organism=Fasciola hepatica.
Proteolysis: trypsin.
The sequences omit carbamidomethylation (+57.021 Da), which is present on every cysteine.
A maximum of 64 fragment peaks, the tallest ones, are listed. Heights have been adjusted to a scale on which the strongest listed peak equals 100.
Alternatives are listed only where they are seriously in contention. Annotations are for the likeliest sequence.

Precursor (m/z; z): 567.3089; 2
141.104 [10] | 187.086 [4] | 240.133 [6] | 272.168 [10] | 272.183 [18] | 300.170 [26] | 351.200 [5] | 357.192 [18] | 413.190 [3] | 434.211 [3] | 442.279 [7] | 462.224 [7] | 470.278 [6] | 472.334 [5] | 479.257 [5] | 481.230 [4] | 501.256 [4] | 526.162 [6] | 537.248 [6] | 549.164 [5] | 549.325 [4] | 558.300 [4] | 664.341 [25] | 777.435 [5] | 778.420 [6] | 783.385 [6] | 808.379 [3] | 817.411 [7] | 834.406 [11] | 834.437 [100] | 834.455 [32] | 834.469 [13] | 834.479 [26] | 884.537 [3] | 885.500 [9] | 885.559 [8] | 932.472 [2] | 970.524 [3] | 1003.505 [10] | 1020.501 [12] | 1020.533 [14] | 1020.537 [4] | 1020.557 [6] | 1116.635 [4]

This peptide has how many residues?
Peptide length = 10 residues.

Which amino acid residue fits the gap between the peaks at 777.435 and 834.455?
The spacing of 57.020 matches glycine (G), whose residue mass is 57.021.

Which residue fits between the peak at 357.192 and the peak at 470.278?
Subtraction gives 113.086, which matches the residue mass of leucine or isoleucine (L/I) (113.084).

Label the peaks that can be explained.
y3 +GFK 351.200; y4 +Q 479.257; y6 +GQ 664.341; y7 +L 777.435; y8 +G 834.455; y9 +W 1020.533; b2 +IW 300.170; b3 +G 357.192; b4 +L 470.278; y8-NH3 817.411; y9-NH3 1003.505; a4 442.279; precursor-H2O++ 558.300

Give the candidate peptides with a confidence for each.
IWGLGQQGFK - very high

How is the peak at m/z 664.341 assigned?
The signal at m/z 664.341 is annotated y6: the last 6 residues (GQQGFK), charge 1+.

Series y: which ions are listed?
y3, y4, y6, y7, y8 and y9.

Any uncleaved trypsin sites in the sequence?
The peptide contains none.

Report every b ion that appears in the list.
b2, b3 and b4.